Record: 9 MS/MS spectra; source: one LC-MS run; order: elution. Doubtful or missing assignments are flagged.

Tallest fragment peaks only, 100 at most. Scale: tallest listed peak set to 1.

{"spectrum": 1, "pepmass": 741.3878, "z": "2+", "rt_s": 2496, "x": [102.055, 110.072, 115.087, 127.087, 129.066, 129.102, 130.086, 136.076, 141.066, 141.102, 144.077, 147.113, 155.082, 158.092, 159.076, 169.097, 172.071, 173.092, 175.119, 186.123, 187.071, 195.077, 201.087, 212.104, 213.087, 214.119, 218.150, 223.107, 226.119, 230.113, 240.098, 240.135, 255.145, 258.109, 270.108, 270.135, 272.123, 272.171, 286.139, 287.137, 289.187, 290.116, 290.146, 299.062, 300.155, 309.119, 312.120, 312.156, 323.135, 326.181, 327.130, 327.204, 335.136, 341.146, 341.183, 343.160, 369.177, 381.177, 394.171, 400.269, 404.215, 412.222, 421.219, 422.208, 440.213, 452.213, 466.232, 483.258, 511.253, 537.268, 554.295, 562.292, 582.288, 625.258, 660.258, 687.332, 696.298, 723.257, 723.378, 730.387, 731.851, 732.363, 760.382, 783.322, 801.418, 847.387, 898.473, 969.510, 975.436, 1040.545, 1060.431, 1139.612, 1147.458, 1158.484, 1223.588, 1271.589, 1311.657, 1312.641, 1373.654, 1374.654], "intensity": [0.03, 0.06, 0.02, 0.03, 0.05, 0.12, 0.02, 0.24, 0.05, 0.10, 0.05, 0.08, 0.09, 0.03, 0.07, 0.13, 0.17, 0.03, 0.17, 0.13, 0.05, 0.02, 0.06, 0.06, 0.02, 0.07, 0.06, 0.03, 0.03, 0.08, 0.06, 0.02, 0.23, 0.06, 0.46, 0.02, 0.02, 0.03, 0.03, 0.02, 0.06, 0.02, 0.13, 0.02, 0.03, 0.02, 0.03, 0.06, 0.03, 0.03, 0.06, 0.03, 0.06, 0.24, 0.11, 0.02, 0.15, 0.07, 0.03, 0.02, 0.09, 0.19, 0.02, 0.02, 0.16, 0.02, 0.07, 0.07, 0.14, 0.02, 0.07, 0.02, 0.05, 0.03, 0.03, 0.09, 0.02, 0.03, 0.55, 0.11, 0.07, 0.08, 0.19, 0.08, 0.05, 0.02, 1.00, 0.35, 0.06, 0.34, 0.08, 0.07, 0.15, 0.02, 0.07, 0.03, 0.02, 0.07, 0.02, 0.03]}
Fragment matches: a2 141.102; y1-17 158.092; b2 169.097; y1 175.119; int AAS-18 212.104; b3 226.119; int AAS 230.113; int AAP 240.135; int PGD 270.108; int GDV 272.123; int DVA 286.139; b4-18 323.135; b4 341.146; int GDVA 343.160; int PGDV 369.177; a5 412.222; b5-18 422.208; b5 440.213; a6 483.258; b6 511.253; a7 554.295; y6 562.292; b7 582.288; y8 730.387; b9-18 732.363; y9 801.418; y10 898.473; y11 969.510; y12 1040.545; y13 1139.612; y15 1311.657
Proposed sequence: APGDVAAPAPAASTAGR selected as M+2 99%
Taxon: Chlorella vulgaris

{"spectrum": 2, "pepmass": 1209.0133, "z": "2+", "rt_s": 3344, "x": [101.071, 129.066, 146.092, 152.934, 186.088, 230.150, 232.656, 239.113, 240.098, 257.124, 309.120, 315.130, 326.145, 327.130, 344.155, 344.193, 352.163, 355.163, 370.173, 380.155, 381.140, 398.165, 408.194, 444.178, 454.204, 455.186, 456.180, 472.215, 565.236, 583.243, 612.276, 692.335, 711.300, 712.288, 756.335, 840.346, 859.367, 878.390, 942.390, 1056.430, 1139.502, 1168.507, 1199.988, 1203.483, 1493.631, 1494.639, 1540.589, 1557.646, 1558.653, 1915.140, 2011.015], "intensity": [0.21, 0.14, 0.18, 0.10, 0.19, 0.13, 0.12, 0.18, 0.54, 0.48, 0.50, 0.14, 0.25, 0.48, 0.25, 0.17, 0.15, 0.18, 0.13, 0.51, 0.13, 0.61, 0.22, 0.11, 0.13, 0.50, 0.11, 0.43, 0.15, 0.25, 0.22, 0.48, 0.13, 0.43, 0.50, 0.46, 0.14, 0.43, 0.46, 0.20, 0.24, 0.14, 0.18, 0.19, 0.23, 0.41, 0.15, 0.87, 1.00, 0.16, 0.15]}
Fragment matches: a1 101.071; int AG 129.066; int GQ 186.088; y2-64 230.150; b2-18 239.113; b2-17 240.098; b2 257.124; int GQE 315.130; b3-18 326.145; b3-17 327.130; b3 344.155; y3-64 344.193; int PEQ 355.163; b4-17 398.165; y3 408.194; b5-18 454.204; b5-17 455.186; b5 472.215; b6-17 583.243; y5 612.276; y7-64 692.335; b7-18 711.300; b7-17 712.288; y7 756.335; b8-18 840.346; y9 942.390; y10 1056.430; y11-64 1139.502; y14 1557.646; y14 13C 1558.653
Proposed sequence: QQSAGQEEPEQFNGEGSGFNM[+15.9949]K selected as M+2 90%
Taxon: Chlorella vulgaris

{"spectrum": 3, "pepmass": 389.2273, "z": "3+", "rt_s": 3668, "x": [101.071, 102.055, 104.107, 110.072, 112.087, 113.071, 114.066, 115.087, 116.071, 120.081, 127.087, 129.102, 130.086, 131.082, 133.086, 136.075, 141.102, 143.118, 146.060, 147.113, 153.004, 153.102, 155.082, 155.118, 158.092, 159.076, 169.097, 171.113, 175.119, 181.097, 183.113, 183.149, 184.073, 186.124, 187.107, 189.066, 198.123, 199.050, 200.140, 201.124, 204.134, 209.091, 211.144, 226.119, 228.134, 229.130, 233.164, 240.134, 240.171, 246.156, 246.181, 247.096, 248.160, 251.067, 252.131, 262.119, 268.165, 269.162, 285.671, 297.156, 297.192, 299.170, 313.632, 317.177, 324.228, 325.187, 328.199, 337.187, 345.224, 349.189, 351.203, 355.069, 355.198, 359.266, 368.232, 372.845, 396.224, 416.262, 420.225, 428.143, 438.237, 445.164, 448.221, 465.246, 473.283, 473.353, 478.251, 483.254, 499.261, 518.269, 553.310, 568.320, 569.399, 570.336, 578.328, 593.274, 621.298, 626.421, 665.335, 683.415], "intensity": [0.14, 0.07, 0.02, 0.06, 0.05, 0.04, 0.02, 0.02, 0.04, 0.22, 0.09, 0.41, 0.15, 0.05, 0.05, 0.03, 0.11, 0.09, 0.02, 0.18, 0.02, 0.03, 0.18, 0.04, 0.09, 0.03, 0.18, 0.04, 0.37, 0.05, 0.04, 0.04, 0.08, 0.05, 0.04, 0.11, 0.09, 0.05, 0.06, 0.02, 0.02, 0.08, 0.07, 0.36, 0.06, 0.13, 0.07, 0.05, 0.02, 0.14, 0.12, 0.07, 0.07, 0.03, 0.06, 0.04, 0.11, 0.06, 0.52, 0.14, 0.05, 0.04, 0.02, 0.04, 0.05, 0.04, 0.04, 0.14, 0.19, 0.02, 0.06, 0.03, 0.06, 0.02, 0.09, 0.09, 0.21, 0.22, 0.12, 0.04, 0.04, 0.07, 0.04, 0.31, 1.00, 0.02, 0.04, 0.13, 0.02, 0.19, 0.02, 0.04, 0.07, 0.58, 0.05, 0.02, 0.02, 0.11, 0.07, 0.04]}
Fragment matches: a1 101.071; Imm-R-17 112.087; int PG-28 127.087; int PA-28 141.102; int AV-28 143.118; int PG 155.082; y1-17 158.092; int PA 169.097; int AV 171.113; y1 175.119; int SL-18 183.113; int LP-28 183.149; int VS 187.107; a2 198.123; int SL 201.124; int LP 211.144; b2 226.119; int GAV 228.134; y2-17 229.130; y2 246.156; int PAV 268.165; a3 269.162; y6(2+) 285.671; b3 297.156; int GAVA 299.170; int PGAV 325.187; y3-17 328.199; y3 345.224; int PAVS 355.198; a4 368.232; b4 396.224; y4 416.262; b5-18 465.246; y5 473.283; b5 483.254; y6-17 553.310; y6 570.336; b6-18 578.328; y7 683.415
Proposed sequence: [+57.0215]-APAVSLPGAVAR 70%; alternatively other 30%

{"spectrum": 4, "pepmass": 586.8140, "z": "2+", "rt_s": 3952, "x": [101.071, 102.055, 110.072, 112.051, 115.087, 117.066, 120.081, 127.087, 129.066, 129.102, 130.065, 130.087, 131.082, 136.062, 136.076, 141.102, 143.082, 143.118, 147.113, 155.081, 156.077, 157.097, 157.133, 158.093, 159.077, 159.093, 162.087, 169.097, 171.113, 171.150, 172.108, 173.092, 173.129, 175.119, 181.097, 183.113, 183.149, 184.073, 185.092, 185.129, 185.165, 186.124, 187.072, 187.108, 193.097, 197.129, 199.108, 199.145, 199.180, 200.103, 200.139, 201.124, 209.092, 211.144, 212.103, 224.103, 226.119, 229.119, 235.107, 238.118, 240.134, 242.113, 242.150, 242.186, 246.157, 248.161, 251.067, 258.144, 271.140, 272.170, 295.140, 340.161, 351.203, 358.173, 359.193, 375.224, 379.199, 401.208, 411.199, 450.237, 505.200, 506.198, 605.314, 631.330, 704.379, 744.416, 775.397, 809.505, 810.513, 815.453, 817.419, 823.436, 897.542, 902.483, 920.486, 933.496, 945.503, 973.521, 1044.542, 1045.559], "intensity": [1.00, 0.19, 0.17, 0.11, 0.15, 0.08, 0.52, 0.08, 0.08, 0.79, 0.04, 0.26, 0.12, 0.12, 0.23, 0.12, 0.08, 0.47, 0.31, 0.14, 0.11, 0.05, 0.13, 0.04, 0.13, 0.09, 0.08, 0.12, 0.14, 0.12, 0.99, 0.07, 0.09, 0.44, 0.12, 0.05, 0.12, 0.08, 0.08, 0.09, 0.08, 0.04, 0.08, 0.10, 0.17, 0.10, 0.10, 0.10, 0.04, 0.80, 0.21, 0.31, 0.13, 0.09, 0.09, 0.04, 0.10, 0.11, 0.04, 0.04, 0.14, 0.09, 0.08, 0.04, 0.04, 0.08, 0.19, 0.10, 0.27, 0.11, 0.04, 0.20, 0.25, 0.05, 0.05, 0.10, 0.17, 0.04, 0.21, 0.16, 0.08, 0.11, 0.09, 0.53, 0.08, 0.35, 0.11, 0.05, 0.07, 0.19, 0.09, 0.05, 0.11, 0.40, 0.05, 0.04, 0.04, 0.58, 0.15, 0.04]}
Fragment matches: a1 101.071; b1 129.066; y1-17 158.093; Imm-W 159.093; a2 172.108; y1 175.119; b2 200.103; int ALG 242.150; b3 271.140; b4-18 340.161; b4 358.173; b5-18 411.199; y6 631.330; y7 744.416; y8 815.453; y9 902.483; y10 973.521
Proposed sequence: [+57.0215]-AAASALGGGWVR 85%; alternatively other 15%

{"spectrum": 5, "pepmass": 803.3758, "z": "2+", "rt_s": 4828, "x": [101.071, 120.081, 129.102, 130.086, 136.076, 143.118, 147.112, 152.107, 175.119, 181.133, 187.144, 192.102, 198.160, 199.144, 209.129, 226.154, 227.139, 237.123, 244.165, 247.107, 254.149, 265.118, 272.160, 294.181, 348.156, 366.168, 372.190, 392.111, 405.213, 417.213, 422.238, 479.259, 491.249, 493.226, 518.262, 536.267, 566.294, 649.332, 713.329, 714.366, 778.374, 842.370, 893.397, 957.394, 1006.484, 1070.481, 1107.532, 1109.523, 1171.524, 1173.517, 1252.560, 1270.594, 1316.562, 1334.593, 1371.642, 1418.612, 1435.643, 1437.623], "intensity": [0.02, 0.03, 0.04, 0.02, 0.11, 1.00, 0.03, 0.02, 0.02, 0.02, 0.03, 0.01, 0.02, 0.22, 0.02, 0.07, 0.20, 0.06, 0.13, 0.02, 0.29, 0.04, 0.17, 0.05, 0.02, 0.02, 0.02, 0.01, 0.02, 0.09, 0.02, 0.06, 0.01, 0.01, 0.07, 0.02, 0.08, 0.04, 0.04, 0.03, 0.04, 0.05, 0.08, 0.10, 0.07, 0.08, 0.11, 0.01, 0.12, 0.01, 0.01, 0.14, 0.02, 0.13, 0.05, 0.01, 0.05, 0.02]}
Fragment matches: Imm-Q 101.071; Imm-F 120.081; y1-18 129.102; y1-17 130.086; Imm-Y 136.076; a1 143.118; y1 147.112; int TY-28 237.123; a2 244.165; int TY-18 247.107; b2-18 254.149; int TY 265.118; b2 272.160; y2 294.181; int TYT-18 348.156; int TYT 366.168; int DEM[+15.9949] 392.111; y3-17 405.213; b3-18 417.213; y3 422.238; y4 479.259; int YTLD 493.226; b4-18 518.262; b4 536.267; y5 566.294; y6-64 649.332; y6 713.329; y7-64 778.374; y7 842.370; y8-64 893.397; y8 957.394; y9-64 1006.484; y9 1070.481; y10-64 1107.532; y10 1171.524; y11-64 1270.594; y11-18 1316.562; y11 1334.593; y12-64 1371.642; y12-17 1418.612; y12 1435.643
Proposed sequence: [+57.0215]-LTYTLDEM[+15.9949]SGQFK 80%; alternatively other 20%

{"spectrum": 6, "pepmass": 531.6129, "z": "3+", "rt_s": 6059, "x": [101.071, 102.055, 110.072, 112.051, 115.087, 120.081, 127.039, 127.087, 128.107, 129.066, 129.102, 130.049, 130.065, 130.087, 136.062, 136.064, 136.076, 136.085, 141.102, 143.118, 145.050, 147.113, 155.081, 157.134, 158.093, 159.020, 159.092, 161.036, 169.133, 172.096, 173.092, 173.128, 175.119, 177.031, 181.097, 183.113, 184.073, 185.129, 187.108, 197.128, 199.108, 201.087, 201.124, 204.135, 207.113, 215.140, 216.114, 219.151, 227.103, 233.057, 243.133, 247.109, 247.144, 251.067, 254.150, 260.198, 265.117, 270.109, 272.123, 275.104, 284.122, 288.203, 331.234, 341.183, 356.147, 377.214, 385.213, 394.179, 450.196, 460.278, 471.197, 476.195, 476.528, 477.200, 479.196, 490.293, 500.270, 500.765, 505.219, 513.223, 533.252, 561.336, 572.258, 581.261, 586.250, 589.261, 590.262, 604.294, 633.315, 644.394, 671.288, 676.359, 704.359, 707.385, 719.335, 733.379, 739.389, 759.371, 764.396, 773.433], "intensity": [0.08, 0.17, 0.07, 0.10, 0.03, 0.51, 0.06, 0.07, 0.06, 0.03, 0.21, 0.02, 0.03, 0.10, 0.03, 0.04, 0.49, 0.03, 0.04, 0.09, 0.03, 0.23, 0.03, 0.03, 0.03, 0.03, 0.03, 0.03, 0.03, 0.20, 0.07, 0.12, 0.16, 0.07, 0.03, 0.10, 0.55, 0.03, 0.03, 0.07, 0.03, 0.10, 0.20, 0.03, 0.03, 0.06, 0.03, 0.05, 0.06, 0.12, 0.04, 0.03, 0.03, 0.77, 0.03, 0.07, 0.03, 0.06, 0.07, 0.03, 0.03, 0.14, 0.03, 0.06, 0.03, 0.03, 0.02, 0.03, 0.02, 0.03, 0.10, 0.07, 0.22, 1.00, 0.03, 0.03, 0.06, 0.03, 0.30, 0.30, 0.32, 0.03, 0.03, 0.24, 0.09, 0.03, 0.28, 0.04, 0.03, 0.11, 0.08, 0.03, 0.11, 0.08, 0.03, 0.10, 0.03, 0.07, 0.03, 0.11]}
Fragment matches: Imm-E 102.055; y1-18 129.102; y1-17 130.087; Imm-Y 136.076; y1 147.113; a2 173.128; b2-18 183.113; b2 201.124; b3-18 254.150; y2 260.198; y3 331.234; y4 460.278; y9(2+) 500.270; y6 644.394; y7 773.433
Proposed sequence: VTAYTGPEELAEALK selected as M+1 95%
Taxon: Chlorella vulgaris

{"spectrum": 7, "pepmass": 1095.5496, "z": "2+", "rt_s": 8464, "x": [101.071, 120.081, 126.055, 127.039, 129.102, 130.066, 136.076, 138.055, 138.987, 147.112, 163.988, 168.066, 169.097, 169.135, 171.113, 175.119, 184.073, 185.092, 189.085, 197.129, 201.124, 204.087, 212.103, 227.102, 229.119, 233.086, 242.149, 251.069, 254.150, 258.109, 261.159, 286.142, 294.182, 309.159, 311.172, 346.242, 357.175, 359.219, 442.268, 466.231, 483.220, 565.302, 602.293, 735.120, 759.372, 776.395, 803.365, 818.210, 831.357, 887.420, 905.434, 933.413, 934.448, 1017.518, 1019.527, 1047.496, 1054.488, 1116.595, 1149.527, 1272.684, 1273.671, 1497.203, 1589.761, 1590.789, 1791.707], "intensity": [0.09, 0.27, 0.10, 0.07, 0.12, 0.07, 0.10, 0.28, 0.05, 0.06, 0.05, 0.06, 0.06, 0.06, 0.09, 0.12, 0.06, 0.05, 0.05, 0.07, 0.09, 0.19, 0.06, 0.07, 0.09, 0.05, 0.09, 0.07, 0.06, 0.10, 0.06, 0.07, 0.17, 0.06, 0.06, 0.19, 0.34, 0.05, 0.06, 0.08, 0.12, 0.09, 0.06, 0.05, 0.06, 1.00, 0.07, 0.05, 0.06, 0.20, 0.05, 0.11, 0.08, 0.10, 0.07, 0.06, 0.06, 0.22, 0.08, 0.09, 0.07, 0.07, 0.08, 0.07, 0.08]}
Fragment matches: a2 101.071; Imm-F 120.081; y1-18 129.102; y1 147.112; int GL 171.113; int LD-28 201.124; int PN 212.103; int LD 229.119; b3 242.149; y2 294.182; int PNV 311.172; b4 357.175; y4 466.231; int PNVGD 483.220; y5 565.302; y7-17 759.372; y7 776.395; y8-17 887.420; y9 1017.518; b11-18 1054.488; y10 1116.595; y12 1272.684
Proposed sequence: AGLDLEGMEGVVLQPNVGDFK selected as M+2 95%; alternatively AGLDLEGMEGVVLQ[+0.9840]PNVGDFK selected as M+1 5%
Taxon: Chlorella vulgaris

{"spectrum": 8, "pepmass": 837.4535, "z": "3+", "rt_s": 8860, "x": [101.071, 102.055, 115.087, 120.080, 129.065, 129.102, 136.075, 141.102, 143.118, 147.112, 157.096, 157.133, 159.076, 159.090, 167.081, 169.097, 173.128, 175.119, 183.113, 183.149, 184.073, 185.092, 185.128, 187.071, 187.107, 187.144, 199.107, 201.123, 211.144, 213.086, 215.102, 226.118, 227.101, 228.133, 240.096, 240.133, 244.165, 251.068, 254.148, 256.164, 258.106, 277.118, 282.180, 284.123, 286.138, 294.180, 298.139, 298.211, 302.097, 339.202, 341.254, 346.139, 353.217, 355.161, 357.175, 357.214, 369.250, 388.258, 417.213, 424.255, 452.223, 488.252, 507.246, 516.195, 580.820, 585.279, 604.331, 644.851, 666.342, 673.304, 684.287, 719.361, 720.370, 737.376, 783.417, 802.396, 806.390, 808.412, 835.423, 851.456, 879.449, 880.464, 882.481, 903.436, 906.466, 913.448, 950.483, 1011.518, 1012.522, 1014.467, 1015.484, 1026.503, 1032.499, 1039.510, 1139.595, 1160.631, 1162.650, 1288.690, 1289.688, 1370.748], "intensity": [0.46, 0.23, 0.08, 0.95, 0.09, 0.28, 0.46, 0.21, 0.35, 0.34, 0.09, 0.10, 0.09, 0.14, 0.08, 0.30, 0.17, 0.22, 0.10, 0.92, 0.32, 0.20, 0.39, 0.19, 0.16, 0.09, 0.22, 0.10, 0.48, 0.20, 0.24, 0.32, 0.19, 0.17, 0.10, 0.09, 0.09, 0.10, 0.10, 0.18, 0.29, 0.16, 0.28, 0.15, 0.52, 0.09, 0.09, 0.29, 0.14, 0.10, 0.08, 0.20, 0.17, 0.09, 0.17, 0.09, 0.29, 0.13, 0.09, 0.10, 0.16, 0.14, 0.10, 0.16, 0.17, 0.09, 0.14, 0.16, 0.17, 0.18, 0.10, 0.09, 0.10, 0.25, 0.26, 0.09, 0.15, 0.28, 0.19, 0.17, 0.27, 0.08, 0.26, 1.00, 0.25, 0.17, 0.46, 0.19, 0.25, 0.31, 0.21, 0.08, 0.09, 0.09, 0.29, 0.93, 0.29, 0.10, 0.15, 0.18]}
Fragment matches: Imm-Q 101.071; Imm-E 102.055; y1-18 129.102; Imm-Y 136.075; y1 147.112; a2 157.133; b2 185.128; int ALA 256.164; int PLA 282.180; int LGD 286.138; b3 298.211; int GDE 302.097; int QPL 339.202; a4 341.254; int PLAA 353.217; int EQP 355.161; int VEQ 357.175; b4 369.250; int PLAAA 424.255; y11(2+) 580.820; y5 666.342; y6-18 719.361; y6-17 720.370; y6 737.376; b8 783.417; y7 808.412; y8 879.449; b9 882.481; y9 950.483; b10 1011.518; b10 13C 1012.522; b11 1139.595; y11 1160.631; y13 1370.748
Proposed sequence: LALALGDEVEQPLPLAAAANELYK selected as M+1 95%
Taxon: Chlorella vulgaris

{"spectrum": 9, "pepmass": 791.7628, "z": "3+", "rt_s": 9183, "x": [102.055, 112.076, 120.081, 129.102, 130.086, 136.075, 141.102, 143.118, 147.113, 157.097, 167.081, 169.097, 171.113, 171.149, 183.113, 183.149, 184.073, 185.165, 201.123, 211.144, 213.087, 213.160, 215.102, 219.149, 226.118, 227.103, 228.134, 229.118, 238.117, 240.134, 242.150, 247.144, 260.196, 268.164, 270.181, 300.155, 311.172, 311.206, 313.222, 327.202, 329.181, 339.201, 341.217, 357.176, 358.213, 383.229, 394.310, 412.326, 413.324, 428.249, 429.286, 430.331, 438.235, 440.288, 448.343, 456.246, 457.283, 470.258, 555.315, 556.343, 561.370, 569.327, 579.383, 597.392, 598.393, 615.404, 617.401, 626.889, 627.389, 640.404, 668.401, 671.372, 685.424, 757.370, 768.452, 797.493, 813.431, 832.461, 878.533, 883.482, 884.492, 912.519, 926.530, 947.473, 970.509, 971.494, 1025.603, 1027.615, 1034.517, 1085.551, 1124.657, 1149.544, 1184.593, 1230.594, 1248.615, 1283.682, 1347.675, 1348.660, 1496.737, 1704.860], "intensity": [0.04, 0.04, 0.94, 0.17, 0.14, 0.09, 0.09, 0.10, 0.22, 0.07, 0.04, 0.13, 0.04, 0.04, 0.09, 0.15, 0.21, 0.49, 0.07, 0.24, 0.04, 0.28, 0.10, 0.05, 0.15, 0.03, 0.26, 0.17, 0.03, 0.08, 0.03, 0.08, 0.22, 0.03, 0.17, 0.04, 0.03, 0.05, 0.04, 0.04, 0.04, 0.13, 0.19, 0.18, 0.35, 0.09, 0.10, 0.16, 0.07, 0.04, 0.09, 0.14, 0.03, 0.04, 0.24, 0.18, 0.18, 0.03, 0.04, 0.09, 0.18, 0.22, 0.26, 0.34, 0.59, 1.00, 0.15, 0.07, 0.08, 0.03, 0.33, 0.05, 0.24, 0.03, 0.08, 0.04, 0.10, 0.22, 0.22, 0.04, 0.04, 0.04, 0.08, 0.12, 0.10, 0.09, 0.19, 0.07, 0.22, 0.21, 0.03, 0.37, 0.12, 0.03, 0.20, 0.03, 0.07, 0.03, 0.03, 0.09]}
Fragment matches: Imm-E 102.055; Imm-F 120.081; y1-18 129.102; y1-17 130.086; int PA-28 141.102; int AV-28 143.118; y1 147.113; int VG 157.097; int PA 169.097; int AV 171.113; int PL-28 183.149; a2 185.165; int VE-28 201.123; int PL 211.144; b2 213.160; int VD 215.102; int FV-28 219.149; int PAG 226.118; int VGA 228.134; int VE 229.118; int AGL 242.150; int FV 247.144; y2 260.196; b3 270.181; int AVE 300.155; a4 313.222; int VGAV 327.202; int PAGL 339.201; b4 341.217; int GAVE 357.176; int PLF 358.213; b5 440.288; int VPLF 457.283; b6 569.327; y6 598.393; a7 640.404; b7 668.401; int PLFVVD 671.372; y7 685.424; y8 832.461; b9 878.533; y9-64 883.482; y9-64 13C 884.492; y9 947.473; b10 1025.603; y10 1034.517; y11-64 1085.551; b11 1124.657; y11 1149.544; y12-18 1230.594; y12 1248.615; y13-64 1283.682; y13 1347.675
Proposed sequence: LVGAVEVPLFVVDSDM[+15.9949]SPAGLLK selected as M+1 99%
Taxon: Chlorella vulgaris

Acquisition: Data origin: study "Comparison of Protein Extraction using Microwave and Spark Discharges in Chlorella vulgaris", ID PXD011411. Origin (species): Chlorella vulgaris. The study compares protein extraction from the green alga Chlorella vulgaris by classical microwave treatment and by a self-developed spark discharge (plasma), and looks at protein modifications to judge which method is gentler. Proteins were recovered from the supernatant and the pellet, processed either directly after treatment or after 2 h incubation on ice. Experimental condition: material: whole cells; treatment: spark discharge; extract: pellet; time: directly processed. Protein cleavage by trypsin. Run on Q Exactive, fragmented with HCD.